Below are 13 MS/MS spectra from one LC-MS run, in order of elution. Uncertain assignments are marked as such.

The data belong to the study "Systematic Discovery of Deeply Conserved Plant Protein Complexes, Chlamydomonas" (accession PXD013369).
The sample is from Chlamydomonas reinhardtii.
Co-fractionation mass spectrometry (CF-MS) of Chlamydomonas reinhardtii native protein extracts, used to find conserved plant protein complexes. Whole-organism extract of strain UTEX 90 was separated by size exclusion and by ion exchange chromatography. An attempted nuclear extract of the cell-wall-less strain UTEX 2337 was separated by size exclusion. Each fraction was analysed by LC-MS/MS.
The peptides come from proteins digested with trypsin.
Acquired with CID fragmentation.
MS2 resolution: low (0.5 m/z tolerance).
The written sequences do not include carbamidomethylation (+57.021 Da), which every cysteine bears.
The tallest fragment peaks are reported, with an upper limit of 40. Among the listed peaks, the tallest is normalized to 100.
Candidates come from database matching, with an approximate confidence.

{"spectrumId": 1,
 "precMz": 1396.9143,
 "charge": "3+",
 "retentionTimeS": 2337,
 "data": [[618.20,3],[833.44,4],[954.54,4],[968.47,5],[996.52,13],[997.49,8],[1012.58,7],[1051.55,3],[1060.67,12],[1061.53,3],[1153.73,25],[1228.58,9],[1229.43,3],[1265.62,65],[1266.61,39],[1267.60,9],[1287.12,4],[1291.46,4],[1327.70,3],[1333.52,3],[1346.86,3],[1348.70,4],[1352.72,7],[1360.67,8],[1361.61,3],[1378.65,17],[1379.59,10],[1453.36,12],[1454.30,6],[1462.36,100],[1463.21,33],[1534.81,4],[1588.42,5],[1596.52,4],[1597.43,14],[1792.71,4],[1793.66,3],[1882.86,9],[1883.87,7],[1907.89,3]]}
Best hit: ITDREFAYPGDPGYNADGEPDDEEGGEEEEEEAGGKEGK at M+1
Match probability: 0.60
Explained peaks:
y28²⁺	1462.36
b11	1265.62
b11 13C	1266.61
y22²⁺	1153.73
b8	996.52
y28-H2O²⁺	1453.36
y20²⁺	1060.67
b17	1882.86
b8 13C	997.49
b17 13C	1883.87
a8	968.47
y36³⁺	1287.12
y18²⁺	954.54
y31²⁺	1596.52
y17	1792.71
y12	1291.46
b7	833.44
y15	1534.81
y20-H2O²⁺	1051.55
b24²⁺	1327.70
y18	1907.89
y17 13C	1793.66

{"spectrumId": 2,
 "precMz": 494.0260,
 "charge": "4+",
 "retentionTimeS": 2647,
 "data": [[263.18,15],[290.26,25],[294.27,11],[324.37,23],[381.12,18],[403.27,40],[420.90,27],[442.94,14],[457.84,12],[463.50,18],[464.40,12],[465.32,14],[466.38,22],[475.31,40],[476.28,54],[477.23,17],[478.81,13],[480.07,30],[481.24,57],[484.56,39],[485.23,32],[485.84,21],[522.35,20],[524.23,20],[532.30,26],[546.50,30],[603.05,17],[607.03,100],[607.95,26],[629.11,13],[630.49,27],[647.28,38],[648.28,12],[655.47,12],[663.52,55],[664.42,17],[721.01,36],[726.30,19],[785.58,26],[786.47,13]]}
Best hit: LKMEITSKPLALDEIDR at M+1
Match probability: 0.90
Explained peaks:
b11²⁺	607.03
b13³⁺	481.24
b12²⁺	663.52
y3	403.27
y5	647.28
b13²⁺	721.01
b14²⁺ or b7-H2O	785.58
y4	532.30
y2	290.26
y5²⁺	324.37
b8²⁺	466.38
b14³⁺	524.23
y11²⁺	629.11
y5 13C	648.28

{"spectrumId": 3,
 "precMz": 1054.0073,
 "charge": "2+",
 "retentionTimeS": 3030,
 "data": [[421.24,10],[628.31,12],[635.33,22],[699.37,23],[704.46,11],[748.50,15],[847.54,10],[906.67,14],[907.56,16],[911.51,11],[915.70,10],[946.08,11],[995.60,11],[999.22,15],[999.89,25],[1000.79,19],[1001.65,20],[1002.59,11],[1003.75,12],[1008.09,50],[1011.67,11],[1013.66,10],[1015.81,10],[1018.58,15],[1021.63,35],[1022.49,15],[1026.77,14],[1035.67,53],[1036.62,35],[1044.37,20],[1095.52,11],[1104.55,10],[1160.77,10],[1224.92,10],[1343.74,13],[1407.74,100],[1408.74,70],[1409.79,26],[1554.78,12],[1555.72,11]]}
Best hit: LYQYMPTNTM(+15.99)VLTLGCGK at M+1
Match probability: 0.90
Explained peaks:
y13	1407.74
y13 13C	1408.74
b5	699.37
y6	635.33
precursor-H2O²⁺	1044.37
y7	748.50
y16-H2O²⁺	906.67
b13-H2O	1554.78
y10 or b9-NH3	1095.52
b8	1011.67
y13²⁺	704.46
y16²⁺	915.70
y8	847.54
y4	421.24

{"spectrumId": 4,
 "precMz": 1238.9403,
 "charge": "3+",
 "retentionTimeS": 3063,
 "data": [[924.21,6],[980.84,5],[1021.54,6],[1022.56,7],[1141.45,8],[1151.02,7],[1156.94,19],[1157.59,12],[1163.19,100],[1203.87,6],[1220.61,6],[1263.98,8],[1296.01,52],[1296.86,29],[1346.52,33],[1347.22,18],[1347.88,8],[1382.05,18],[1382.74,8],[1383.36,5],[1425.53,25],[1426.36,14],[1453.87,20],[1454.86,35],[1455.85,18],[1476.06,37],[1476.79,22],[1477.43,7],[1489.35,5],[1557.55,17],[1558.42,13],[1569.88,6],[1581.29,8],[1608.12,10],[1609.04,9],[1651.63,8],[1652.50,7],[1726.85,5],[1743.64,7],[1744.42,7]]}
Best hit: LNPSSTYTSATPM(+15.99)SAEVIN(+0.98)TDDVSLATFTEHLKR at M+1
Match probability: 0.50
Close rivals: LNPSSTYTSATPM(+15.99)SAEVINTDDVSLATFTEHLKR at M+2 (0.40)
The 1 Da shift has two readings: isotope or deamidation.
Explained peaks for the leading candidate:
y32³⁺	1163.19
y23²⁺	1296.01
y27²⁺	1476.06
b14	1454.86
y24²⁺	1346.52
y26²⁺	1425.53
b22²⁺	1156.94
y25²⁺	1382.05
b14 13C	1455.85
y28²⁺	1557.55
y29²⁺	1608.12
b30²⁺	1581.29
b10	1022.56
y18-H2O²⁺	1021.54
b12	1220.61

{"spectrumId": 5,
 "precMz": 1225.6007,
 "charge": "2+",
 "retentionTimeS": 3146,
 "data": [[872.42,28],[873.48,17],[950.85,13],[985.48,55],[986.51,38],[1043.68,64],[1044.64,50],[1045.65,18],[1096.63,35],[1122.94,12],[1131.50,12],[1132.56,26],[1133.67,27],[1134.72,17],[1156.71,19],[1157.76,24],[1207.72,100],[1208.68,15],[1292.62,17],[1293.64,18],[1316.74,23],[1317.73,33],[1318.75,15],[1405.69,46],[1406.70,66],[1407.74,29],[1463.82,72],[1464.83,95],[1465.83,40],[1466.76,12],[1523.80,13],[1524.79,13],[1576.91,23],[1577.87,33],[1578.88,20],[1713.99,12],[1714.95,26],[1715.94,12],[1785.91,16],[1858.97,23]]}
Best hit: GFTQDDAHIFCLPNQITTEIK at M+2
Match probability: 0.70
Close rivals: GFTQDDAHIFCLPN(+0.98)QITTEIK at M+1 (0.10); GFTQDDAHIFCLPNQ(+0.98)ITTEIK at M+1 (0.05)
The 1 Da shift has two readings: isotope or deamidation.
Explained peaks for the leading candidate:
y12	1463.82
y9	1043.68
b9	985.48
y9 13C	1044.64
b12	1405.69
b9 13C	986.51
b8	872.42
b10	1132.56
y11	1316.74
y13	1576.91
y10	1156.71
b8 13C	873.48
b11	1292.62
y16²⁺	950.85
y19²⁺	1122.94
y14	1713.99

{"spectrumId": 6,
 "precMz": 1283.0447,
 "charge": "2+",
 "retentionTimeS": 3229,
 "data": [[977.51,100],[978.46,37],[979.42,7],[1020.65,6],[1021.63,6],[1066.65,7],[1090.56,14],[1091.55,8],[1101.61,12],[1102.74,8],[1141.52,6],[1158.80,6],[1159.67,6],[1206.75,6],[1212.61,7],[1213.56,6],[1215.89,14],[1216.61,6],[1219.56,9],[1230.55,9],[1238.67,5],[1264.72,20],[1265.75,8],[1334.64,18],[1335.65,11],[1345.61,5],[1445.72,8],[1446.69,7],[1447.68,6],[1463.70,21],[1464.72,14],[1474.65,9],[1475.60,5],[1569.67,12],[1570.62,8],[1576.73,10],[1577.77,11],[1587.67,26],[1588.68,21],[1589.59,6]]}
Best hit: VADDEDDDLLEDELPEEDQFGR at M+1
Match probability: 0.90
Explained peaks:
y8	977.51
y8 13C	978.46
b14	1587.67
b14 13C	1588.68
y12	1463.70
y11	1334.64
y12 13C	1464.72
y9	1090.56
b10	1101.61
b14-H2O	1569.67
y11 13C	1335.65
y13 13C	1577.77
y13	1576.73
y10	1219.56
b11	1230.55
b13	1474.65
y9 13C	1091.55
b14-H2O 13C	1570.62
y12-H2O	1445.72
b10 13C	1102.74
b11-H2O	1212.61
b13 13C	1475.60
b12	1345.61

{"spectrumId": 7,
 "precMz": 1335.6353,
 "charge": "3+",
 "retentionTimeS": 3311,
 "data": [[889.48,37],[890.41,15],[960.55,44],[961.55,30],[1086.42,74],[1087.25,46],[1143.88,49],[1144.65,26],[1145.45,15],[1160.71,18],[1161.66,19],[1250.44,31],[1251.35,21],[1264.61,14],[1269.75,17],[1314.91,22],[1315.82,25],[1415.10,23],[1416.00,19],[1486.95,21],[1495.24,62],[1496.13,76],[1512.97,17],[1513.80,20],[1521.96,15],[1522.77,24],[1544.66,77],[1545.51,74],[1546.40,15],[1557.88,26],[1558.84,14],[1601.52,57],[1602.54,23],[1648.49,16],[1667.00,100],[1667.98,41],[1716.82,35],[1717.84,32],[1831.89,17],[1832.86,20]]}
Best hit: DLNDNVMIVCSIEN(+0.98)VDPM(+15.99)GVHTGDSITVAPSQTLTDK at M+2
Match probability: 0.85
Explained peaks:
y31²⁺	1667.00
y29²⁺	1544.66
y21²⁺	1086.42
y28²⁺	1495.24
y30²⁺	1601.52
y22²⁺	1143.88
y9	960.55
y8	889.48
y24²⁺	1250.44
y9 13C	961.55
b29²⁺	1557.88
y27²⁺	1415.10
y25²⁺	1314.91
y11	1160.71
y8 13C	890.41
b23²⁺	1264.61

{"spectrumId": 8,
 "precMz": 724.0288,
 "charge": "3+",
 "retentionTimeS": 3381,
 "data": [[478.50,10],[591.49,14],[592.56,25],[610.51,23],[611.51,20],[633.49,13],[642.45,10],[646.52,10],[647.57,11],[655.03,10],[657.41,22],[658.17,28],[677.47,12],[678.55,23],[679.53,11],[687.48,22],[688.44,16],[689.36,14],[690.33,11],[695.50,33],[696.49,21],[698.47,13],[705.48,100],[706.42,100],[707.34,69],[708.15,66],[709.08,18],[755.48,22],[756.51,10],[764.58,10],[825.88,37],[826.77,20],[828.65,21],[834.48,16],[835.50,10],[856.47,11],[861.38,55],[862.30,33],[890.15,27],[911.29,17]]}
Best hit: IDDGIQLTPQQVYSYLCR at M+1
Match probability: 0.90
Explained peaks:
y6	861.38
y6 13C	862.30
b7	755.48
y10²⁺	657.41
y13²⁺	828.65
y5	698.47
b8	856.47
b6	642.45
b7 13C	756.51
y12²⁺	764.58
b12²⁺	655.03

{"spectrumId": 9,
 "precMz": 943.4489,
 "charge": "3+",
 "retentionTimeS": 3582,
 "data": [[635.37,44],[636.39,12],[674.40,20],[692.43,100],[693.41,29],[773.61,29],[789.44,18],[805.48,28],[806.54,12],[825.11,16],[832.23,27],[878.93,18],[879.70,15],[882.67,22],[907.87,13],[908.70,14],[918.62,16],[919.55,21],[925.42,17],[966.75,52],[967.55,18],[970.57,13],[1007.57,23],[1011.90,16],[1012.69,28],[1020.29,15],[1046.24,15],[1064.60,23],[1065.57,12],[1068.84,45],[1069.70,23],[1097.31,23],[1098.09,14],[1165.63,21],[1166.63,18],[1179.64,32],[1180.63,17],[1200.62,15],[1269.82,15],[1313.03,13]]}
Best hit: TPEYNALFAGDPTWVTCVLGGTDASGK at M+1
Match probability: 0.90
Explained peaks:
y8	692.43
b19²⁺	1068.84
y7	635.37
b11	1179.64
y8 13C	693.41
b14-H2O²⁺	773.61
y9	805.48
b15²⁺	832.23
b9	1007.57
y11 or b10	1064.60
b20²⁺	1097.31
y17²⁺ or b16²⁺	882.67
y12	1165.63
y8-H2O	674.40
y12 13C	1166.63
b7	789.44
b11 13C	1180.63
y16²⁺	825.11
y20²⁺	1020.29
y9 13C	806.54
y7 13C	636.39

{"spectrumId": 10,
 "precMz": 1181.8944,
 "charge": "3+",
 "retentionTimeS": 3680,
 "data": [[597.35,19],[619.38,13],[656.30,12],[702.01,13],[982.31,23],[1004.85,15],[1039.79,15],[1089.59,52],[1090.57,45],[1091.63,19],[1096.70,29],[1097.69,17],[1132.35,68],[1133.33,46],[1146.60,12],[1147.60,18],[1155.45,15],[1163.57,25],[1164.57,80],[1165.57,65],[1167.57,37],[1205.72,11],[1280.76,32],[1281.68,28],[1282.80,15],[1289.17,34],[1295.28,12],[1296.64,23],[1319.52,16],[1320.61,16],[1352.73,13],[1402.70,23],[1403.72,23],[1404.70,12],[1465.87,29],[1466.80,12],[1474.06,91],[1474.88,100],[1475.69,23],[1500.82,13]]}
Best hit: ALADLLPEMQVVANDPFNSDPTDPELMSEEVR at M+1
Match probability: 0.65
Close rivals: ALADLLPEMQVVANDPFN(+0.98)SDPTDPELMSEEVR (0.10)
Explained peaks for the leading candidate:
y26²⁺	1474.06
y20²⁺	1132.35
y9	1089.59
y9 13C	1090.57
b12	1280.76
b14	1465.87
y19²⁺	1096.70
b12 13C	1281.68
b11-H2O	1163.57
y12 13C	1403.72
y17²⁺	982.31
y12	1402.70
b6	597.35
y18²⁺	1039.79
y5	619.38
y12²⁺	702.01
b14 13C	1466.80
y23²⁺	1295.28

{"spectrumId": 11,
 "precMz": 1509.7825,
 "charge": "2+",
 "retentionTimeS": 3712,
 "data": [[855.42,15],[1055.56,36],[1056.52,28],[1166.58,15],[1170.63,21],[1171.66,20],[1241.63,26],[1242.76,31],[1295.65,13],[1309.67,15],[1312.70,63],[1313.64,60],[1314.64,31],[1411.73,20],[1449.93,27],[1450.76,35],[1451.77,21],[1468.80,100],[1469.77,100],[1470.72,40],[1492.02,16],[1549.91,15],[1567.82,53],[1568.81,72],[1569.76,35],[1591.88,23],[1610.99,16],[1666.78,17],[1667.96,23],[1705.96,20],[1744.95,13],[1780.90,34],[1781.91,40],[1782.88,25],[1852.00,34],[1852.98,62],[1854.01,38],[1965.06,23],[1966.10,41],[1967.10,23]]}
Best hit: FVTELALYDIANVVGVAADLSHCNTPVK at M+2
Match probability: 0.60
Close rivals: FVTELALYDIAN(+0.98)VVGVAADLSHCNTPVK at M+1 (0.30)
The 1 Da shift has two readings: isotope or deamidation.
Explained peaks for the leading candidate:
y14	1468.80
y14 13C	1469.77
y12	1312.70
y12 13C	1313.64
y15	1567.82
y17 13C	1781.91
y9	1055.56
y18	1852.00
y17	1780.90
y9 13C	1056.52
b13	1449.93
y11	1241.63
y19	1965.06
y10	1170.63
y13	1411.73
y16	1666.78
y7	855.42
y15-H2O	1549.91
y12-NH3	1295.65

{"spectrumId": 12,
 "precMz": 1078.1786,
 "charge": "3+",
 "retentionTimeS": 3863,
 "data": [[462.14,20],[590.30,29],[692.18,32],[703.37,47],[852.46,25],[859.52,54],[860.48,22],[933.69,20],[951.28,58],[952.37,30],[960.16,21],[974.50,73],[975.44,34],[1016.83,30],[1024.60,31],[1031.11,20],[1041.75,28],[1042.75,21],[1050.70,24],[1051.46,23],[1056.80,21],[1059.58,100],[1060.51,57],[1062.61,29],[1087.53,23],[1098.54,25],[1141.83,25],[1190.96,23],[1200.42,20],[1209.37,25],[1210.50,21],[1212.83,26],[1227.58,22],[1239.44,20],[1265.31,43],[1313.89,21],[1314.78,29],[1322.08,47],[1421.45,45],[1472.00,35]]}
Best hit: SDFQDVCVFESESMGTVLLLDGVIQATDR at M+1
Match probability: 0.99
Explained peaks:
y9	974.50
b8	951.28
y8	859.52
y6	703.37
b24²⁺	1322.08
b26²⁺	1421.45
b23²⁺	1265.31
b27²⁺	1472.00
y9 13C	975.44
b6	692.18
b18²⁺	1016.83
b8 13C	952.37
b11	1314.78
y5	590.30
b7	852.46
b9	1098.54
b10-H2O	1209.37
y22²⁺	1190.96
y10	1087.53
y8 13C	860.48
b10	1227.58
y12	1313.89
y4	462.14

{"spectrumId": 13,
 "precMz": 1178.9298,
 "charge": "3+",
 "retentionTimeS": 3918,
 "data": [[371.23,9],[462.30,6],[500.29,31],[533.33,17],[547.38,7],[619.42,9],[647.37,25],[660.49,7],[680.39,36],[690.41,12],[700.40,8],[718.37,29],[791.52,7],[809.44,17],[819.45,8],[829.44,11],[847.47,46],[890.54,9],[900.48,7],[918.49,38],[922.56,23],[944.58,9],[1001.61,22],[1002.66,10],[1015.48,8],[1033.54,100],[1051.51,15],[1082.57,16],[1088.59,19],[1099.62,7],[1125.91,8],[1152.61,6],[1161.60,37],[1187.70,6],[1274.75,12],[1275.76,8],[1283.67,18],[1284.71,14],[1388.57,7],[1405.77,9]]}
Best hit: TLWLEQADAAAISEGEEVTLMSWGNAVITAVTR at M+2
Match probability: 0.90
Explained peaks:
y10	1001.61
b12	1283.67
b12 13C	1284.71
y12	1274.75
y10 13C	1002.66
y9	944.58
y13	1405.77
y12 13C	1275.76
y21²⁺	1125.91
b10	1099.62
y5	547.38
y6	660.49
b11-H2O	1152.61
y11	1187.70